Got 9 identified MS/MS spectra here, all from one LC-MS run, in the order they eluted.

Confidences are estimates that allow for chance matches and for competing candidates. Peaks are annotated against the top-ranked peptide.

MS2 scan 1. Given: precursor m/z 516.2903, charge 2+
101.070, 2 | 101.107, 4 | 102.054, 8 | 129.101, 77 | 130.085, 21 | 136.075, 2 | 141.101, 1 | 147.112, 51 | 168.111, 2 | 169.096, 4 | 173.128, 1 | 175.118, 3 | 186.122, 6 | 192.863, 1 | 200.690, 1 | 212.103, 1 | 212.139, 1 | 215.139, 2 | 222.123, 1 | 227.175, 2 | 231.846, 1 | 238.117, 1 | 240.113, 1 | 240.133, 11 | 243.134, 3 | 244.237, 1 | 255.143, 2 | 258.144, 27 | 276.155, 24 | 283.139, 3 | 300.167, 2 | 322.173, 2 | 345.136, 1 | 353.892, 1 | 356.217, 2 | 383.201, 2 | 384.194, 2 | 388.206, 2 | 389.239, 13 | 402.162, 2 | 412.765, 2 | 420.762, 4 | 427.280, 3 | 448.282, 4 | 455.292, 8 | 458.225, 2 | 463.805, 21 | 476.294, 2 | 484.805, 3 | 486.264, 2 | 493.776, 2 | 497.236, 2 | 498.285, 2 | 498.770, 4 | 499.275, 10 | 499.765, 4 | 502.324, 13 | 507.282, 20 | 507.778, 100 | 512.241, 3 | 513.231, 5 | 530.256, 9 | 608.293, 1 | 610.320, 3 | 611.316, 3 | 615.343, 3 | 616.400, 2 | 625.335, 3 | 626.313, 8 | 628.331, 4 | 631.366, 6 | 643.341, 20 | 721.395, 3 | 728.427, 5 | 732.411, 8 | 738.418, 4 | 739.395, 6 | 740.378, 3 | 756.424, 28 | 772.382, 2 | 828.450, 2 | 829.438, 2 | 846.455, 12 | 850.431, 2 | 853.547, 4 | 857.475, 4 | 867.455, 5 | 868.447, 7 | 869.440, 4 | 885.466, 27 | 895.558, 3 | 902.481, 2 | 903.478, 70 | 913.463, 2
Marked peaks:
m/z 507.78: precursor-NH3 2+
m/z 129.10: y(1)-H2O
m/z 903.48: y(8)
m/z 147.11: y(1)
m/z 756.42: b(7)
m/z 885.47: b(8)
m/z 258.14: y(2)-H2O
m/z 276.16: y(2)
m/z 130.09: y(1)-NH3
m/z 643.34: b(6)
m/z 507.28: precursor-H2O 2+
m/z 389.24: y(3)
m/z 502.32: y(4)
m/z 846.46: y(7)
m/z 530.26: b(5)
m/z 732.41: y(6)
m/z 626.31: b(6)-NH3
m/z 102.05: Imm-E
m/z 868.45: b(8)-NH3
m/z 739.40: b(7)-NH3
m/z 631.37: y(5)
m/z 186.12: b(2)
m/z 513.23: b(5)-NH3
m/z 728.43: a(7)
m/z 867.46: b(8)-H2O
m/z 169.10: b(2)-NH3
m/z 738.42: b(7)-H2O
m/z 101.11: a(1)
m/z 857.48: a(8)
m/z 283.14: b(3)-NH3
m/z 625.34: b(6)-H2O
m/z 615.34: a(6)
m/z 512.24: b(5)-H2O
m/z 243.13: EL internal
m/z 300.17: b(3)
m/z 402.16: GNTE internal
m/z 227.18: LL internal
m/z 458.23: NTEL internal
m/z 383.20: b(4)-H2O
m/z 356.22: ELL internal
m/z 828.45: y(7)-H2O
m/z 322.17: b(6) 2+
m/z 215.14: EL-CO internal
m/z 168.11: b(2)-H2O
Possible identities:
1) KGNTELLEK | 99%

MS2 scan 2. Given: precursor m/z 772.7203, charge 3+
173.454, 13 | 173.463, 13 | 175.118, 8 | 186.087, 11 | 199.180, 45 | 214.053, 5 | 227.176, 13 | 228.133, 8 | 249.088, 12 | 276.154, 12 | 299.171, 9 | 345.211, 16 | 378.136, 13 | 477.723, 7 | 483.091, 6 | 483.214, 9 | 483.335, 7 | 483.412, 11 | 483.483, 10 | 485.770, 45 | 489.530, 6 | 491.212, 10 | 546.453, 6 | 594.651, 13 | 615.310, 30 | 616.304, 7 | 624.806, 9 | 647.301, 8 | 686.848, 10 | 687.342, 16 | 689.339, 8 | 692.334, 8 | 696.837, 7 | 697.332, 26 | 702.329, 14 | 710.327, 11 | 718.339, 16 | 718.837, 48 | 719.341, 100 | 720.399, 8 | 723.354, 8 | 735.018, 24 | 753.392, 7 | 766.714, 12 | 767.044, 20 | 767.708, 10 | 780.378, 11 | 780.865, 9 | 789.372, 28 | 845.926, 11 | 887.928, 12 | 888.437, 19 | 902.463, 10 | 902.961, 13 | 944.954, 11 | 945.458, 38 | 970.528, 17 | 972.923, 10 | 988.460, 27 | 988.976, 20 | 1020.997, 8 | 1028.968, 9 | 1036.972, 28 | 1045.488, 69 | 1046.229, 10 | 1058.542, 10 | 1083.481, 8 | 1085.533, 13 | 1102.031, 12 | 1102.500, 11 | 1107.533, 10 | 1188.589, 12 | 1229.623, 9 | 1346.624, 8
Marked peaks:
m/z 1045.49: y(18) 2+
m/z 199.18: a(2)
m/z 485.77: y(7) 2+
m/z 615.31: y(10) 2+
m/z 1036.97: y(18)-NH3 2+
m/z 988.46: y(17) 2+
m/z 697.33: y(18) 3+
m/z 735.02: y(19) 3+
m/z 767.04: precursor-NH3 3+
m/z 888.44: y(15) 2+ M+1
m/z 970.53: y(7)
m/z 1085.53: b(19) 2+
m/z 227.18: b(2)
m/z 276.15: y(2)
m/z 1102.03: y(19) 2+
m/z 887.93: y(15) 2+
m/z 766.71: precursor-H2O 3+
m/z 944.95: y(16) 2+
m/z 780.38: y(13) 2+
m/z 1229.62: y(10)
m/z 1346.62: b(13)
m/z 723.35: y(12) 2+
m/z 1021.00: b(18) 2+
m/z 616.30: b(12) 2+
Possible identities:
1) IINSNSKNTDGSDYRYLVEK | 99%

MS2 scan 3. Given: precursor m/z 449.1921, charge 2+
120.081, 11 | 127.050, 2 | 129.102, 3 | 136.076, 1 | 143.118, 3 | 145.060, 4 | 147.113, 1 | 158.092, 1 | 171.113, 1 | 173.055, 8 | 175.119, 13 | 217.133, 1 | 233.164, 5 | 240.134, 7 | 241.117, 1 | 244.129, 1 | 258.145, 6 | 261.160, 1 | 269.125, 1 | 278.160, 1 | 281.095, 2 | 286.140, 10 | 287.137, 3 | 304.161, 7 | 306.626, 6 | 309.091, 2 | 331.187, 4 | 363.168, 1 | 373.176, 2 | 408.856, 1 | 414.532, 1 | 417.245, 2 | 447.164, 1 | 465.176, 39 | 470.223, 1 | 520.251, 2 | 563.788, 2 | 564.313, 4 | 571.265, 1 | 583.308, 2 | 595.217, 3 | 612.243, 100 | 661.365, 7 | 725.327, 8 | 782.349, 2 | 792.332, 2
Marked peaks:
m/z 612.24: y(4)
m/z 465.18: y(3)
m/z 175.12: y(1)
m/z 120.08: Imm-F
m/z 286.14: b(3)
m/z 173.06: b(2)
m/z 725.33: y(5)
m/z 304.16: y(2)
m/z 258.15: a(3)
m/z 306.63: y(4) 2+
m/z 233.16: LF-CO internal
m/z 145.06: a(2)
m/z 595.22: y(4)-NH3
m/z 143.12: GL-CO internal
m/z 287.14: y(2)-NH3
m/z 309.09: FC[+58.0055] internal
m/z 782.35: y(6)
m/z 281.10: FC[+58.0055]-CO internal
m/z 363.17: y(5) 2+
m/z 261.16: LF internal
m/z 171.11: GL internal
m/z 158.09: y(1)-NH3
m/z 447.16: y(3)-H2O
Possible identities:
1) DGLFC[+58.0055]ER | 90%

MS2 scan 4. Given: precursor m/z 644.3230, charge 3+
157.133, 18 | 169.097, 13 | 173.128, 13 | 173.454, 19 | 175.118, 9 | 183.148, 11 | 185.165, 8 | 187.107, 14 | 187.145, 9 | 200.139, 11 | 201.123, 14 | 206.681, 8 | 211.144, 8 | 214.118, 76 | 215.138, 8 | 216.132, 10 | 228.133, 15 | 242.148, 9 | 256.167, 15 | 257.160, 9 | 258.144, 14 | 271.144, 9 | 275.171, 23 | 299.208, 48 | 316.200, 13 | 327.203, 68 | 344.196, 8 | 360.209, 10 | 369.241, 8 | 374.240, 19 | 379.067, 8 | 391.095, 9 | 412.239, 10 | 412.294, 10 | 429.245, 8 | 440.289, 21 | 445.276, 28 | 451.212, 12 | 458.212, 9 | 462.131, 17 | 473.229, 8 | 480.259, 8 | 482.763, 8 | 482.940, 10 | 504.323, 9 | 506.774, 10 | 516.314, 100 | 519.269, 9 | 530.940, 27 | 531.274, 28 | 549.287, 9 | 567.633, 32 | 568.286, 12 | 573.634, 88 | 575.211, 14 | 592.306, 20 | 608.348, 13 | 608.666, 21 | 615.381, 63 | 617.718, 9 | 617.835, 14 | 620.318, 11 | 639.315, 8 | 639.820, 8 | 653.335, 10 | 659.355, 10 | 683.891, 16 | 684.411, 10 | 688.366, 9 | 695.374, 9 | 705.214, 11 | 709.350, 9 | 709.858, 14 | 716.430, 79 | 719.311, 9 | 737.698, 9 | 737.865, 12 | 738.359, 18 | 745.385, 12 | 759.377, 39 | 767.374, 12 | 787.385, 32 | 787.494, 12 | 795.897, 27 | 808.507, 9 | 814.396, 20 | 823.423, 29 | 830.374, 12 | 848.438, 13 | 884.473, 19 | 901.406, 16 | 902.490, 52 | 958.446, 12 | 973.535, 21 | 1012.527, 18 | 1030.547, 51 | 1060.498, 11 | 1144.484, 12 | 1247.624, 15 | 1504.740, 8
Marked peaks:
m/z 516.31: y(5)
m/z 716.43: y(7)
m/z 214.12: b(3)
m/z 327.20: b(4)
m/z 615.38: y(6)
m/z 902.49: y(9)
m/z 1030.55: y(11)
m/z 299.21: a(4)
m/z 445.28: y(4)
m/z 275.17: y(2)
m/z 440.29: b(5)
m/z 973.54: y(10)
m/z 884.47: y(9)-H2O
m/z 374.24: y(3)
m/z 1012.53: y(11)-H2O
m/z 462.13: C[+58.0055]DNA internal
m/z 901.41: b(9)
m/z 256.17: AAI internal
m/z 258.14: y(2)-NH3
m/z 1144.48: b(12)
m/z 830.37: b(8)
m/z 412.29: a(5)
m/z 506.77: y(11)-H2O 2+
m/z 242.15: VAA internal
m/z 257.16: y(2)-H2O
m/z 391.10: C[+58.0055]DN internal
Possible identities:
1) AAAIIC[+58.0055]DNAGADATVAAVQK | 90%

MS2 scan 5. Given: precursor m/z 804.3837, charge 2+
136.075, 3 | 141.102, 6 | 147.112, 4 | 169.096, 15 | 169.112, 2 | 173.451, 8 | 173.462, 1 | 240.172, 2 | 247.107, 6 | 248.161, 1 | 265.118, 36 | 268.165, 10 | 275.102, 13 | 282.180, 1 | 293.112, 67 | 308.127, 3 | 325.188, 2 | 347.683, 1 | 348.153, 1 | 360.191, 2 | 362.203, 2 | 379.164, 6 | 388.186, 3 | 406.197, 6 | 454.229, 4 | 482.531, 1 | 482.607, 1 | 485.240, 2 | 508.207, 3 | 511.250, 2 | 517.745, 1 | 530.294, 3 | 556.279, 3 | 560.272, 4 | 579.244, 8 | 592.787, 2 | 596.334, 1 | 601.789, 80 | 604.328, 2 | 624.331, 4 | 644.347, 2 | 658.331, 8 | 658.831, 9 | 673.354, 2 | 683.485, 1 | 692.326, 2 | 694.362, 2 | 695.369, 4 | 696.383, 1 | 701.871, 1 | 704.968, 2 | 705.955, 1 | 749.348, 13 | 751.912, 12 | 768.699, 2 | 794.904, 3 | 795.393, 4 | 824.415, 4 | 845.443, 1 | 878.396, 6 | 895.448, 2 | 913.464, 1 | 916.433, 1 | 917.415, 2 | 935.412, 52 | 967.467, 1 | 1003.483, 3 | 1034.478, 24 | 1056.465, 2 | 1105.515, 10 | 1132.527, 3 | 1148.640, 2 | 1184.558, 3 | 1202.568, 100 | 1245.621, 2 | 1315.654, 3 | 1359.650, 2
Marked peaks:
m/z 1202.57: y(12)
m/z 601.79: y(12) 2+
m/z 293.11: b(2)
m/z 935.41: y(9)
m/z 265.12: a(2)
m/z 1034.48: y(10)
m/z 169.10: PA internal
m/z 275.10: b(2)-H2O
m/z 749.35: y(7)
m/z 268.17: PAV internal
m/z 1105.52: y(11)
m/z 658.83: y(13) 2+ M+1
m/z 658.33: y(13) 2+
m/z 579.24: y(5)
m/z 141.10: PA-CO internal
m/z 379.16: y(3)
m/z 406.20: b(3)
m/z 878.40: y(8)
m/z 454.23: PAVGE internal
m/z 147.11: y(1)
m/z 1184.56: y(12)-H2O
m/z 388.19: b(3)-H2O
m/z 136.08: Imm-Y
m/z 308.13: y(2)
m/z 1315.65: y(13)
m/z 508.21: y(4)
m/z 556.28: b(5)-H2O
m/z 692.33: y(6)
m/z 673.35: b(6)
m/z 592.79: y(12)-H2O 2+
m/z 485.24: b(4)-H2O
m/z 511.25: PAVGEG internal
m/z 325.19: PAVG internal
m/z 916.43: b(9)
m/z 282.18: IPA internal
m/z 517.75: y(10) 2+
Possible identities:
1) EYIPAVGEGIAEAC[+58.0055]K | 90%
Probably co-isolated: GFDLDARLDELNTK/2 at m/z 803.91, with y(2) 248.16, y(3) 362.20, y(5) 604.33, b(9) 1003.48, b(10) 1132.53, b(12) 1359.65

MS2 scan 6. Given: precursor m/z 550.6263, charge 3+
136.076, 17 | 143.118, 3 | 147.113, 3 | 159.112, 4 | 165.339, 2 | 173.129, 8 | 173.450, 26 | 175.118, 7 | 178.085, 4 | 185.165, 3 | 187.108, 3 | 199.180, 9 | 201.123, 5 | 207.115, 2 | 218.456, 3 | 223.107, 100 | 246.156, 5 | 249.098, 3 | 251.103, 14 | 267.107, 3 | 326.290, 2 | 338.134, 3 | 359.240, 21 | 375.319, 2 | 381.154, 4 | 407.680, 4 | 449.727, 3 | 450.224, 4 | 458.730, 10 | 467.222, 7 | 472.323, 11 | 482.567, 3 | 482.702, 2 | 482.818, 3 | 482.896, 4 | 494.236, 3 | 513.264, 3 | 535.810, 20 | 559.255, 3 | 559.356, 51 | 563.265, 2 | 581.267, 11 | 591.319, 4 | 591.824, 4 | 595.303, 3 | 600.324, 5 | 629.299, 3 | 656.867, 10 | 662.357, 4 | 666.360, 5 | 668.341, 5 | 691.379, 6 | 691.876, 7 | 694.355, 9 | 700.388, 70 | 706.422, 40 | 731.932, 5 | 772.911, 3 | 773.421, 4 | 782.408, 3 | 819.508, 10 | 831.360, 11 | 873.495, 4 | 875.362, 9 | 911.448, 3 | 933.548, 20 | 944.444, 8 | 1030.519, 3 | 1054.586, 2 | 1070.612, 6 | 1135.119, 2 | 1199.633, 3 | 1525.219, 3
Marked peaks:
m/z 223.11: a(2)
m/z 700.39: y(12) 2+
m/z 559.36: y(5)
m/z 706.42: y(6)
m/z 359.24: y(3)
m/z 535.81: y(9) 2+
m/z 933.55: y(8)
m/z 136.08: Imm-Y
m/z 251.10: b(2)
m/z 831.36: b(7)
m/z 581.27: b(10)-NH3 2+
m/z 472.32: y(4)
m/z 819.51: y(7)
m/z 656.87: y(11) 2+
m/z 694.36: b(12)-NH3 2+
m/z 173.13: SL-CO internal
m/z 944.44: b(8)
m/z 467.22: SLEH internal
m/z 175.12: y(1)
m/z 691.88: y(12)-NH3 2+
m/z 691.38: y(12)-H2O 2+
m/z 1070.61: y(9)
m/z 246.16: y(2)
m/z 201.12: SL internal
m/z 600.32: y(10) 2+
m/z 591.82: y(10)-NH3 2+
m/z 381.15: EHN internal
m/z 591.32: y(10)-H2O 2+
m/z 267.11: EH internal
m/z 494.24: LEHN internal
m/z 338.13: b(3)
m/z 772.91: y(13)-H2O 2+
m/z 249.10: EH-H2O internal
Possible identities:
1) SYSLEHNIFSIIAR | 99%

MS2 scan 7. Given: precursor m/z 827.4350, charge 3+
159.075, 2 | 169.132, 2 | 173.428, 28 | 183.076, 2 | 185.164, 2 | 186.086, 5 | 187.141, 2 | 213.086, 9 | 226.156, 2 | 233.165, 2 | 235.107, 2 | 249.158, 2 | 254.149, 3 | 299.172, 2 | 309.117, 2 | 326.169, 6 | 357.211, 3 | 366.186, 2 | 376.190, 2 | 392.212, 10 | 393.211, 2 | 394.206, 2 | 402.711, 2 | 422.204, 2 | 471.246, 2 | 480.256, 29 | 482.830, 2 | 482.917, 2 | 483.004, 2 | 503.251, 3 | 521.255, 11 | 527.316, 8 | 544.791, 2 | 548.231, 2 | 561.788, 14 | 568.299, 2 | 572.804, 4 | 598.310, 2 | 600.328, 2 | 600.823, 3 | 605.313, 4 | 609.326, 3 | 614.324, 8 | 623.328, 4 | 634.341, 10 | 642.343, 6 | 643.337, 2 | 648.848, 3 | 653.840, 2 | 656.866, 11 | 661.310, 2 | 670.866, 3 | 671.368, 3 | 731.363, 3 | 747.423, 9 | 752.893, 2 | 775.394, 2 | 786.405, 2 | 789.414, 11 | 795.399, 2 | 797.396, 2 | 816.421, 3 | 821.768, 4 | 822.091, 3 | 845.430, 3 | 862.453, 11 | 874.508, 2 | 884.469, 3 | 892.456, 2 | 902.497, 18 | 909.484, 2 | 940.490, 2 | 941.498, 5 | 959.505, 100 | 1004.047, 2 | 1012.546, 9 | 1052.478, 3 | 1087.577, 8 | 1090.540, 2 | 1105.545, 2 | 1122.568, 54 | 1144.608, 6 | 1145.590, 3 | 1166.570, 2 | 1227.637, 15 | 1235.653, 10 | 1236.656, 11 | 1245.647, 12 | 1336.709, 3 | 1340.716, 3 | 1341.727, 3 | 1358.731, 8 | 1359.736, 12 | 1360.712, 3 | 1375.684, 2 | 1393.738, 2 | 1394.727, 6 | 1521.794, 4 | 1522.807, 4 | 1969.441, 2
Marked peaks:
m/z 1122.57: y(10)
m/z 902.50: b(8)
m/z 1227.64: b(12)-H2O
m/z 561.79: y(10) 2+
m/z 1359.74: b(13) M+1
m/z 1245.65: b(12)
m/z 1236.66: y(11) M+1
m/z 789.41: b(7)
m/z 521.26: y(5)
m/z 862.45: y(8)
m/z 1235.65: y(11)
m/z 634.34: y(6)
m/z 392.21: y(4)
m/z 213.09: PD internal
m/z 747.42: y(7)
m/z 527.32: b(5)
m/z 1358.73: b(13)
m/z 614.32: b(12)-H2O 2+
m/z 1087.58: b(10)
m/z 642.34: b(6)
m/z 326.17: PDI internal
m/z 1144.61: b(11)
m/z 186.09: GQ internal
m/z 572.80: b(11) 2+
m/z 1522.81: b(14) M+1
m/z 623.33: b(12) 2+
m/z 821.77: precursor-NH3 3+
m/z 1521.79: b(14)
m/z 671.37: b(13)-H2O 2+ M+1
m/z 670.87: b(13)-H2O 2+
m/z 357.21: b(3)
m/z 609.33: y(11)-H2O 2+
m/z 1341.73: b(13)-H2O M+1
m/z 1340.72: b(13)-H2O
m/z 845.43: y(8)-NH3
m/z 1336.71: y(12)
m/z 503.25: y(5)-H2O
m/z 1105.55: y(10)-NH3
m/z 874.51: a(8)
m/z 568.30: PDIIE internal
m/z 752.89: b(14)-NH3 2+
m/z 471.25: y(9)-H2O 2+
m/z 299.17: LGQ internal
m/z 159.08: GT internal
Possible identities:
1) KLDGIDFLGQGTIYPDIIESGTK | 99%

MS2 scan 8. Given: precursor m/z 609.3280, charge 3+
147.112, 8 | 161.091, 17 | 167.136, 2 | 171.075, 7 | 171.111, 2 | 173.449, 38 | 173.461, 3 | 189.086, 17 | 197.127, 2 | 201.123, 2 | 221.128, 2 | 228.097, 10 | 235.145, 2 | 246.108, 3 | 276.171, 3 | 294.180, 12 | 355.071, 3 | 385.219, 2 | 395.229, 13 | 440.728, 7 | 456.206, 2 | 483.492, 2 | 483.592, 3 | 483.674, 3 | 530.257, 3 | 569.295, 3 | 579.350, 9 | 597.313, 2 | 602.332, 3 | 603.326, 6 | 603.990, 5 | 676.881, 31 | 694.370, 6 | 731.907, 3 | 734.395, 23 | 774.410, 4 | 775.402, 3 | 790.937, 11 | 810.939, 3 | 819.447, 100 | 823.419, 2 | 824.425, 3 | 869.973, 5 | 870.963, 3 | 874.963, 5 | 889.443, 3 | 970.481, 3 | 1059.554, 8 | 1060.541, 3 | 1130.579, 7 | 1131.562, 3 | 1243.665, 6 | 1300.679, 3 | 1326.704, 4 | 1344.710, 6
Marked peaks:
m/z 819.45: y(14) 2+
m/z 676.88: y(11) 2+
m/z 734.40: y(12) 2+
m/z 161.09: a(2)
m/z 189.09: b(2)
m/z 395.23: y(3)
m/z 294.18: y(2)
m/z 790.94: y(13) 2+
m/z 228.10: b(3)-H2O
m/z 579.35: y(5)
m/z 147.11: y(1)
m/z 171.08: b(2)-H2O
m/z 603.33: precursor-H2O 3+
m/z 694.37: y(6)
m/z 869.97: y(15) 2+
m/z 970.48: y(8)
m/z 246.11: b(3)
m/z 276.17: y(2)-H2O
m/z 569.30: b(6)-H2O
m/z 810.94: y(14)-NH3 2+
m/z 456.21: b(5)-H2O
m/z 823.42: y(7)
m/z 385.22: DLR internal
m/z 171.11: GL internal
Possible identities:
1) STGLDLRIFEDAITFK | 99%

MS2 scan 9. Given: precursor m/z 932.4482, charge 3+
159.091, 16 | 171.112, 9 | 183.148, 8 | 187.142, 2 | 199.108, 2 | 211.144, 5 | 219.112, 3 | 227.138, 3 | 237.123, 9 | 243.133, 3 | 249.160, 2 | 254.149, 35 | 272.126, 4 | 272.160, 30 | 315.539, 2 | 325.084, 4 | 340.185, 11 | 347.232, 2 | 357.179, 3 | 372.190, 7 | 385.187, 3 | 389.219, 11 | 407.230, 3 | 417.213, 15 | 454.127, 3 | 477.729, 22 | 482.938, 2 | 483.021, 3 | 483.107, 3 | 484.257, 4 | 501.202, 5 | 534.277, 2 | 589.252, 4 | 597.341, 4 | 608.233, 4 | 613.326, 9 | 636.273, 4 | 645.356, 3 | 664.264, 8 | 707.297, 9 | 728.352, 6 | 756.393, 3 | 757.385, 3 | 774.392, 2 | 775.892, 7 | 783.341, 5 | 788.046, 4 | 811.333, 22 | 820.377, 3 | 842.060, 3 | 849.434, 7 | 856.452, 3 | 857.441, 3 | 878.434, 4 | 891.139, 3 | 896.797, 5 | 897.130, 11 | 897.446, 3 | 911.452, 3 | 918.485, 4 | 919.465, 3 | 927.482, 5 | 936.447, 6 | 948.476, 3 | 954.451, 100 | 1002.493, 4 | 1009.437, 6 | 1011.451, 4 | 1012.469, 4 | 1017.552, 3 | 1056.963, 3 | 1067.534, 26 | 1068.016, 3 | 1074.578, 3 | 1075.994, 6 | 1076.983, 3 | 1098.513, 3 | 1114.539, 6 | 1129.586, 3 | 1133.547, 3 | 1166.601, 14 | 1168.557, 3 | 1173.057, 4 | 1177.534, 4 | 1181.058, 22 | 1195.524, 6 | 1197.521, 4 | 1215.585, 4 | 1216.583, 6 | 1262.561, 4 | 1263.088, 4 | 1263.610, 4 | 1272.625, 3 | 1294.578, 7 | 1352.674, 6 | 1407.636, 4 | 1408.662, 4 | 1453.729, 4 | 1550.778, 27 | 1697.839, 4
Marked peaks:
m/z 954.45: y(8)
m/z 254.15: b(3)-H2O
m/z 272.16: b(3)
m/z 1550.78: y(13)
m/z 1067.53: y(9)
m/z 1181.06: y(19) 2+
m/z 811.33: PIEC[+58.0055]YF internal
m/z 477.73: y(8) 2+
m/z 159.09: Imm-W
m/z 417.21: b(4)-H2O
m/z 1166.60: y(10)
m/z 340.19: PIE internal
m/z 613.33: y(5)
m/z 707.30: PEDHEV internal
m/z 171.11: b(2)
m/z 183.15: PI-CO internal
m/z 664.26: PIEC[+58.0055]Y internal
m/z 849.43: y(14) 2+
m/z 775.89: y(13) 2+
m/z 728.35: y(6)
m/z 1075.99: y(17) 2+
m/z 936.45: y(8)-H2O
m/z 1352.67: y(11)
m/z 211.14: PI internal
m/z 501.20: PIEC[+58.0055] internal
m/z 1697.84: y(14)
m/z 608.23: PEDHE internal
m/z 1453.73: y(12)
m/z 484.26: PTWV internal
m/z 597.34: PTWVI internal
m/z 1011.45: y(16) 2+
m/z 325.08: C[+58.0055]Y internal
m/z 385.19: PTW internal
m/z 842.06: y(20) 3+
m/z 645.36: b(6)
m/z 454.13: EC[+58.0055]Y internal
m/z 243.13: IE internal
m/z 756.39: b(7)-H2O
m/z 534.28: y(9) 2+
m/z 774.39: b(7)
m/z 199.11: PT internal
m/z 347.23: y(3)
Possible identities:
1) GLTYPIEC[+58.0055]YFPTWVIPEDHEVTK | 90%

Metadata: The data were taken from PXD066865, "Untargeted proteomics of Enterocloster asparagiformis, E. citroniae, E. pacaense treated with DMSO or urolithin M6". Experimental condition: material: cell lysate; treatment: vehicle (DMSO); time: 4 h. Protease used: trypsin. Run on Orbitrap Fusion.